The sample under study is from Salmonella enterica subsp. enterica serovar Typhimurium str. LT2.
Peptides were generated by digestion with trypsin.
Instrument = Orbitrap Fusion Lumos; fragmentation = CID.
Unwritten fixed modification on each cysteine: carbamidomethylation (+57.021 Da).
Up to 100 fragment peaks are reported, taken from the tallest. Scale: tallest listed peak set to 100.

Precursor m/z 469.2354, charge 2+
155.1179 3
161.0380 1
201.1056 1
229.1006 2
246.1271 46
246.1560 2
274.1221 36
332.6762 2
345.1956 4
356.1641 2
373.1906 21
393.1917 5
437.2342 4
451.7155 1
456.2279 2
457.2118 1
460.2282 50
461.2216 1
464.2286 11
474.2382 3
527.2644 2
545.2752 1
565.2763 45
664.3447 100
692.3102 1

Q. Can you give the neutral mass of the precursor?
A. Taking the proton mass 1.00728 off the m/z and then multiplying by 2 gives 936.456 Da.

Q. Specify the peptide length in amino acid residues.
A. 8 residues in total.

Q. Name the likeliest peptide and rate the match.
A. CIVTAM[+15.9949]AR 99%

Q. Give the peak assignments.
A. {"a2": 246.1271, "y2": 246.1560, "b2": 274.1221, "y6^2+": 332.6762, "a3": 345.1956, "b3": 373.1906, "y3": 393.1917, "p-CH4SO^2+": 437.2342, "b4-H2O": 456.2279, "p-H2O^2+": 460.2282, "y4": 464.2286, "b4": 474.2382, "b5-H2O": 527.2644, "b5": 545.2752, "y5": 565.2763, "y6": 664.3447, "b6": 692.3102}

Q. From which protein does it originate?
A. Bacterial microcompartment assembly protein PduM (pduM, Q9XDN4, Salmonella typhimurium), residues 142 to 149; it is shared, with other genes numbering 8.

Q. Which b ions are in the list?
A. b2, b3, b4, b5 and b6.